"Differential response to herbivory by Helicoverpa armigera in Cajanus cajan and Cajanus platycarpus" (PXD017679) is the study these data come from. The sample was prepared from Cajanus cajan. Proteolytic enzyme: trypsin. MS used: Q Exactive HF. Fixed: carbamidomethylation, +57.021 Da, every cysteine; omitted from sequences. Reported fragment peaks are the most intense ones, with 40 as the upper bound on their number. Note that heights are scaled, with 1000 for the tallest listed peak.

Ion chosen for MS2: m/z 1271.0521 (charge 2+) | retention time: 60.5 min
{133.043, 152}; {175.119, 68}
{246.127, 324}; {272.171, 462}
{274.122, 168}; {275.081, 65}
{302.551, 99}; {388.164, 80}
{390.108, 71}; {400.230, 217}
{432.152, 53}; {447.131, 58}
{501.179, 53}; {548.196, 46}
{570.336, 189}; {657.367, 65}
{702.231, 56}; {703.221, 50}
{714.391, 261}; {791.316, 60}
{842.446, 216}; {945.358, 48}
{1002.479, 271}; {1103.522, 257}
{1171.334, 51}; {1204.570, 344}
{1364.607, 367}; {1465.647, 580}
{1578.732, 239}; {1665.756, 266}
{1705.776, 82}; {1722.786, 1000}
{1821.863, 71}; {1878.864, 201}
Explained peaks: 175.119 -> y1 +R | 272.171 -> y2 +P | 400.230 -> y3 +Q | 570.336 -> y5 +GI | 657.367 -> y6 +S | 714.391 -> y7 +G | 842.446 -> y8 +Q | 1002.479 -> y9 +C | 1103.522 -> y10 +T | 1204.570 -> y11 +T | 1364.607 -> y12 +C | 1465.647 -> y13 +T | 1578.732 -> y14 +L | 1665.756 -> y15 +S | 1722.786 -> y16 +G | 1821.863 -> y17 +V | 1878.864 -> y18 +G | 274.122 -> b2 +CI | 388.164 -> b3 +N | 548.196 -> b4 +C | 1705.776 -> y16-NH3 | 702.231 -> b6-H2O | 703.221 -> b6-NH3 | 945.358 -> b9-H2O | 133.043 -> a1 | 246.127 -> a2 | 275.081 -> NC internal | 390.108 -> NCD internal | 432.152 -> CDGV internal | 447.131 -> NCDG internal
Candidate: CINCDGVGSLTCTTCQGSGIQPR
P(correct): 99%
Molecular formula: C98H165N33O38S4
Precursor error: +0.8 ppm
Share of listed intensity explained: 96%
Cleavages seen: 20 of 22
Organism: Cajanus cajan
Precursor neutral mass: 2540.090 Da